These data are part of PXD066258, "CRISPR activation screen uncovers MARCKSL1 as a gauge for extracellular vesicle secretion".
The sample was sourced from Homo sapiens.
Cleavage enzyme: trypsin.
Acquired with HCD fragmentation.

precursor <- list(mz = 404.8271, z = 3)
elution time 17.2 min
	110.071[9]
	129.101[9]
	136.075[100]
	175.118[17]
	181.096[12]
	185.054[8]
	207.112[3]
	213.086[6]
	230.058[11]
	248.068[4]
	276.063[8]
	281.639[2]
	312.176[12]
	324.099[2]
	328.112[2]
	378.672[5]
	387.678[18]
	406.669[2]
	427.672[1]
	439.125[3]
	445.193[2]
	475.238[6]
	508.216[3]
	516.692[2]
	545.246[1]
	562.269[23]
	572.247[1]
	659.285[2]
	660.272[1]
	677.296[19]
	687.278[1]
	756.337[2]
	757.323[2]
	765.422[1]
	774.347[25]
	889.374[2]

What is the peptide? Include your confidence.
- YC[+57.0215]DPDSYHR | 99%

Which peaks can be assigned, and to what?
mz,ion
175.118,y1
312.176,y2
475.238,y3
562.269,y4
281.639,y4²⁺
677.296,y5
774.347,y6
387.678,y6²⁺
889.374,y7
445.193,y7²⁺
324.099,b2
439.125,b3
545.246,y4-NH3
659.285,y5-H2O
660.272,y5-NH3
756.337,y6-H2O
757.323,y6-NH3
378.672,y6-H2O²⁺
516.692,y8-NH3²⁺
213.086,int(DP)
248.068,int(C[+57.0215]D-CO)
276.063,int(C[+57.0215]D)
328.112,int(DPD)
110.071,H immonium
136.075,Y immonium

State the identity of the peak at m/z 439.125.
The identity of the m/z 439.125 peak is b3: the first 3 residues (YCD), charge 1+.

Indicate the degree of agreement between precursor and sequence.
Since the calculated m/z is 404.8295, the error works out to -5.8 ppm.